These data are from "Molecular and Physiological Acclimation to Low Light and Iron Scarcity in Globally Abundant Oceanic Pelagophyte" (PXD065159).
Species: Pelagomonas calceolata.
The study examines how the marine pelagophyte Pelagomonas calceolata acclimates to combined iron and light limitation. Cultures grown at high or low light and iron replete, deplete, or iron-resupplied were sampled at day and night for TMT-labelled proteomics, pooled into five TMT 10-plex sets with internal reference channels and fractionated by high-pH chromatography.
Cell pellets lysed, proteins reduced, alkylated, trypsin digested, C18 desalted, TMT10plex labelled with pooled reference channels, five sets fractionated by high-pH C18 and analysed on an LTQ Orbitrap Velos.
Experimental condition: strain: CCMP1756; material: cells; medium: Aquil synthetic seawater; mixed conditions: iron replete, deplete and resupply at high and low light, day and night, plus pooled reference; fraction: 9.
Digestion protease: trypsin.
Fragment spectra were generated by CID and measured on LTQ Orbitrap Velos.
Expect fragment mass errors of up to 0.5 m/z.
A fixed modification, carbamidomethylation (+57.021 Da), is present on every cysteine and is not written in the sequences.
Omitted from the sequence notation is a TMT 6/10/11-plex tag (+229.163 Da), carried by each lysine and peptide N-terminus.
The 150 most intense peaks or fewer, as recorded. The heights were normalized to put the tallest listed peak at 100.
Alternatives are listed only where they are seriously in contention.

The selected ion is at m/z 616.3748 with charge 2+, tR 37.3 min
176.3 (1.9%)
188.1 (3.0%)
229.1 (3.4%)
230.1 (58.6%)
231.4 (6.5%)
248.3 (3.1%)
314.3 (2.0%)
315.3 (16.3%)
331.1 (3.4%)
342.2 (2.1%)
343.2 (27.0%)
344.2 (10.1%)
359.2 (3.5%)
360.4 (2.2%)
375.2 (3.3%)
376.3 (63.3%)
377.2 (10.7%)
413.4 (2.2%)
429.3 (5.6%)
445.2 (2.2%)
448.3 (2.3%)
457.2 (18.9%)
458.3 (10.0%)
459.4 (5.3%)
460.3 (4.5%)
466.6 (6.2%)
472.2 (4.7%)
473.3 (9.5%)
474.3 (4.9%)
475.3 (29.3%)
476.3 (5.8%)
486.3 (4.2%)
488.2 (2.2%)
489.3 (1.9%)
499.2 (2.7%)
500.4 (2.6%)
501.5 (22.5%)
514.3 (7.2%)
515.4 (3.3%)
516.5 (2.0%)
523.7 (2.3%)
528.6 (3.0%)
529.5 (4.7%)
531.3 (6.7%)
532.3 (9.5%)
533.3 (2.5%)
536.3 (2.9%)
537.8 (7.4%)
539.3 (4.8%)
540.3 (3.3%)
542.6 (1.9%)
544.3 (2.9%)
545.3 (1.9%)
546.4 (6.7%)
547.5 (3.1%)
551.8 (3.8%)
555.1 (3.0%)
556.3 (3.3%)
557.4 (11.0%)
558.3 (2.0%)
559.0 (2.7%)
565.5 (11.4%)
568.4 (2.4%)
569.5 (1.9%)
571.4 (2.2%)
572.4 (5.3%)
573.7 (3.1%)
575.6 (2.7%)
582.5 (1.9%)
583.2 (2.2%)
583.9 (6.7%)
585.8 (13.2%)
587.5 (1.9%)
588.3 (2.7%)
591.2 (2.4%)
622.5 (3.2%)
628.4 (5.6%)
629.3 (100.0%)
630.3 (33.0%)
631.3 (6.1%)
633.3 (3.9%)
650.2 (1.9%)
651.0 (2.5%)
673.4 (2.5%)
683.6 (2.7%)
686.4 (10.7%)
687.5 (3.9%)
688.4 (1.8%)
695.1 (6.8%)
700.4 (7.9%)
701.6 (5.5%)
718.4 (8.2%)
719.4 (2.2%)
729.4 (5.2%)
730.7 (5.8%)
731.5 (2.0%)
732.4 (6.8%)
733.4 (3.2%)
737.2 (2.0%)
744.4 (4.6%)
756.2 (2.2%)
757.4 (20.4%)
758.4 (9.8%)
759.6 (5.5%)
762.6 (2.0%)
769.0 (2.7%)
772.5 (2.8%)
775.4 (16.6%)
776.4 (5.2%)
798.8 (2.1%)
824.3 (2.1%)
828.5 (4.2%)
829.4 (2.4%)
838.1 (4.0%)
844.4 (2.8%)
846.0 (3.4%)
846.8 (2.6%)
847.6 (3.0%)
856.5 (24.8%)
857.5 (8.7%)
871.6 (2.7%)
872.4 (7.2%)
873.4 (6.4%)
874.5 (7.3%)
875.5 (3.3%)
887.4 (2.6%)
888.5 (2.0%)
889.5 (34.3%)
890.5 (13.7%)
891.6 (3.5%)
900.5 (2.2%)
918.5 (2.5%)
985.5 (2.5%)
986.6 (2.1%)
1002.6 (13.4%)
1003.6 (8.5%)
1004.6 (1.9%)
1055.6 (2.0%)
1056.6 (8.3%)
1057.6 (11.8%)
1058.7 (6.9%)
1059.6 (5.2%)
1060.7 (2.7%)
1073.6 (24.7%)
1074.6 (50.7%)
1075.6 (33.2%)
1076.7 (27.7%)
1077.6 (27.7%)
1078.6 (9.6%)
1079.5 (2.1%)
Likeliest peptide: LNGDGAVK
Estimated confidence: 0.99
Modified residues: only the fixed ones; Molecular formula: C48[13C]8H96N12[15N]2O16; Calculated monoisotopic mass: 1230.7338 Da; Matched intensity: 40%; Cleavages seen: 7 of 7; Taxon: Pelagomonas calceolata; Measured neutral mass: 1230.735 Da; Order taken from the database: none
Ion assignments: 315.3 is a1; 343.2 is b1; 376.3 is y1; 377.2 is y1 13C; 429.3 is a2; 457.2 is b2; 475.3 is y2; 476.3 is y2 13C; 486.3 is a3; 514.3 is b3; 515.4 is b3 13C; 546.4 is y3; 547.5 is y3 13C; 629.3 is b4; 630.3 is b4 13C; 686.4 is b5; 687.5 is b5 13C; 700.4 is y5-H2O; 718.4 is y5; 719.4 is y5 13C; 757.4 is b6; 775.4 is y6; 776.4 is y6 13C; 856.5 is b7; 857.5 is b7 13C; 889.5 is y7; 890.5 is y7 13C